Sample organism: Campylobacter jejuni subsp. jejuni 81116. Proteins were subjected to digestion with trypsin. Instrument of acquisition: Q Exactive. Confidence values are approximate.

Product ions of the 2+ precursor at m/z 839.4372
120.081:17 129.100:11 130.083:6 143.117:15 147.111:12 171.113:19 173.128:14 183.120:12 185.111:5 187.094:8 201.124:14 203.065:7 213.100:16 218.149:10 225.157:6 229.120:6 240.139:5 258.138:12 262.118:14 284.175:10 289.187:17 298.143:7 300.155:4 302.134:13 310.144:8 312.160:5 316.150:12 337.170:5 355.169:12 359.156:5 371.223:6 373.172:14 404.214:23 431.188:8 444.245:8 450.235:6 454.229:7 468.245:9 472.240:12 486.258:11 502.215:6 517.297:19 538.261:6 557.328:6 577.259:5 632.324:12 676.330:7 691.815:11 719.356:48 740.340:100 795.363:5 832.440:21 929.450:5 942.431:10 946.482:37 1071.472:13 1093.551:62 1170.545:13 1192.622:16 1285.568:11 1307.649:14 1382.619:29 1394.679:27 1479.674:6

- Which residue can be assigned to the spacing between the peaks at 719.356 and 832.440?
  gap=113.084; residue=leucine or isoleucine (L/I); residue mass=113.084

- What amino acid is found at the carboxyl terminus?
  That is lysine (K).

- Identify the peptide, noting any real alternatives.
  LGISDVFNISDIDAAK
Confidence in the match: 99%

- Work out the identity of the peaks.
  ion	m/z
y1+	147.111
y2+	218.149
y3+	289.187
y4+	404.214
y5+	517.297
y6+	632.324
y7+	719.356
y8+	832.440
y9+	946.482
y10+	1093.551
y11+	1192.622
y12+	1307.649
y13+	1394.679
b2+	171.113
b5+	486.258
y2-NH3+	201.124
y9-NH3+	929.450
b5-H2O+	468.245
a2+	143.117
SD internal	203.065
DI internal	229.120
FN internal	262.118
IDA internal	300.155
SDV internal	302.134
ISD internal	316.150
GISD internal	373.172
Imm-F	120.081

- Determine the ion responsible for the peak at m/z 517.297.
  m/z 517.297 is identified as y5+, representing the last 5 residues (IDAAK), charge 1+.